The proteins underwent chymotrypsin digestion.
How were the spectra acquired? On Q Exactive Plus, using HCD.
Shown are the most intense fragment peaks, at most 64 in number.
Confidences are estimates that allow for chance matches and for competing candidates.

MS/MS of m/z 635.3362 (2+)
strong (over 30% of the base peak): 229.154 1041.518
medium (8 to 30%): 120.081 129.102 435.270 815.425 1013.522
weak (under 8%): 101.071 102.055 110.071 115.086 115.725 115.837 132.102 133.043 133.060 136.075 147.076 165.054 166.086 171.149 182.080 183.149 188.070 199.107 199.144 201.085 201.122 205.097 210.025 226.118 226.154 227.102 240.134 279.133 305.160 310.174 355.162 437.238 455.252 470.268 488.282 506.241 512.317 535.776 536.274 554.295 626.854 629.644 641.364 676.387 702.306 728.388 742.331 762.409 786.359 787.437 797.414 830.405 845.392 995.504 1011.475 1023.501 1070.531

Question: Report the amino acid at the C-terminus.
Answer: L/I (leucine or isoleucine).

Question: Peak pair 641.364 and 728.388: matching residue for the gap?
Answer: The spacing comes out at 87.024. That corresponds to serine (S), residue mass 87.032.

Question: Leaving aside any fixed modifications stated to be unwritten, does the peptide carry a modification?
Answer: No.

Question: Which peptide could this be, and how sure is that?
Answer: ERLLESSPEPL (very high)

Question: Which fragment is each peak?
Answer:
  132.102 y_1+
  229.154 y_2+
  455.252 y_4+
  512.317 b_4+
  641.364 b_5+
  728.388 b_6+
  815.425 b_7+
  1041.518 b_9+
  437.238 y_4-H2O+
  797.414 b_7-H2O+
  1023.501 b_9-H2O+
  102.055 a_1+
  1013.522 a_9+
  199.107 internal PE-CO
  227.102 internal PE

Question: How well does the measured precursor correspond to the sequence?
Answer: theoretical_mz=635.3379; error=-2.7 ppm.

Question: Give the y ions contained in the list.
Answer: y1, y2 and y4.

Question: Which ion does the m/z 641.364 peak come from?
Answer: m/z 641.364 = b_5+; the first 5 residues (ERLLE), charge 1+.

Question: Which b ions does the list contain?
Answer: b4, b5, b6, b7 and b9.